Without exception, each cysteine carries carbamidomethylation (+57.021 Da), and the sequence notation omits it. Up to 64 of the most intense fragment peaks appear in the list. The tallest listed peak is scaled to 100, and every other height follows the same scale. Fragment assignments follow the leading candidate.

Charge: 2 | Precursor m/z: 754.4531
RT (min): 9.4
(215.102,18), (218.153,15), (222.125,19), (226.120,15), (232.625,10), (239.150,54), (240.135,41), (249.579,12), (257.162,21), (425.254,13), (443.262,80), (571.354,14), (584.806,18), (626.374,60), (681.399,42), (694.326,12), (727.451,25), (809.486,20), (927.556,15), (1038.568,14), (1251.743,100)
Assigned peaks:
- 218.153: y2
- 443.262: y4
- 571.354: y5
- 727.451: y7
- 927.556: y8
- 1251.743: y11
- 626.374: y11(2+)
- 257.162: b2
- 681.399: b12(2+)
- 425.254: y4-H2O
- 239.150: b2-H2O
- 240.135: b2-NH3
- 226.120: QP internal
Putative IDs: {"KQPVQK[+72.0211]GVKPQAK": "more likely than not, 75%"}

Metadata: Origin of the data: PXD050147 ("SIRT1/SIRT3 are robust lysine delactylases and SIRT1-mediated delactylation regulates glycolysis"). Sample source (organism): Homo sapiens. Recorded for this sample: strain: HepG2; material: cells; health: hepatoblastoma; genotype: wild type; extract: lysine lactylation peptide enrichment (pan anti-Kla). Digestion protease: trypsin. Run on Q Exactive HF, fragmented with HCD.